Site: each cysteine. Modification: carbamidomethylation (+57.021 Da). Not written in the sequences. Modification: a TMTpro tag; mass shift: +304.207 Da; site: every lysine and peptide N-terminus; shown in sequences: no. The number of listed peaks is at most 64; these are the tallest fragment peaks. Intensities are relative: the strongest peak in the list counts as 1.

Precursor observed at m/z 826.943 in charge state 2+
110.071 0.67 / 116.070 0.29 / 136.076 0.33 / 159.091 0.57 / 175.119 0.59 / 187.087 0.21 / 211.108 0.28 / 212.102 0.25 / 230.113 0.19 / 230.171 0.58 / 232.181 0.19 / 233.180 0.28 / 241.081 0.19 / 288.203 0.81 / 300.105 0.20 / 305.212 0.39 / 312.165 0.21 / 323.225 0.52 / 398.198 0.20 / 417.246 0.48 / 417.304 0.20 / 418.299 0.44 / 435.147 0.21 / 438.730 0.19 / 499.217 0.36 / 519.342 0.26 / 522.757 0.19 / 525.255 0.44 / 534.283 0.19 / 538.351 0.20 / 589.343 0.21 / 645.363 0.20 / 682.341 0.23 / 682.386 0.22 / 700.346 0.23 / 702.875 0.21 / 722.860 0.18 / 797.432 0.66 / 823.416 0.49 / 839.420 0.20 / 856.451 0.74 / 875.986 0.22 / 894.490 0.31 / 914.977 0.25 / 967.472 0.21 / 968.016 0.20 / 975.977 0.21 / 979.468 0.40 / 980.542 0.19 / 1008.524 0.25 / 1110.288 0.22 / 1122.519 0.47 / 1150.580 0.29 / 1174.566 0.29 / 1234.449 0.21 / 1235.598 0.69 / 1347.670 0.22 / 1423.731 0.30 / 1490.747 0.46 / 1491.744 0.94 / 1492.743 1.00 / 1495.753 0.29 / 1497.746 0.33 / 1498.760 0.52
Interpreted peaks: y1 175.119; y2 288.203; y3 417.246; y5 645.363; y7 856.451; y10 1235.598; b1 418.299; b4 797.432; b5 894.490; b6 1008.524; y7-NH3 839.420; b9-H2O 1347.670; a6 980.542; internal-PNVEEL 682.341; immonium Y 136.076; cleaved tag 305.212
First choice: LSEYPNVEELR (prob. 0.99)
Modified residues: only the fixed ones
Elemental formula: C67[13C]7H118N16[15N]2O24
Monoisotopic mass: 1651.8742 Da
Intensity explained: 30%
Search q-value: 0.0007
Source protein: Rho guanine nucleotide exchange factor 12 (ARHGEF12, Q9NZN5)
Residues: 1001-1011
Observed mass: 1651.871 Da

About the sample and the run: The sample was taken from Homo sapiens. The sample: run type: fraction series; material: spinal cord tissue; extract: high-pH reversed-phase peptide fraction; fraction: 54. Protease: trypsin. Acquisition: HCD on Orbitrap Astral.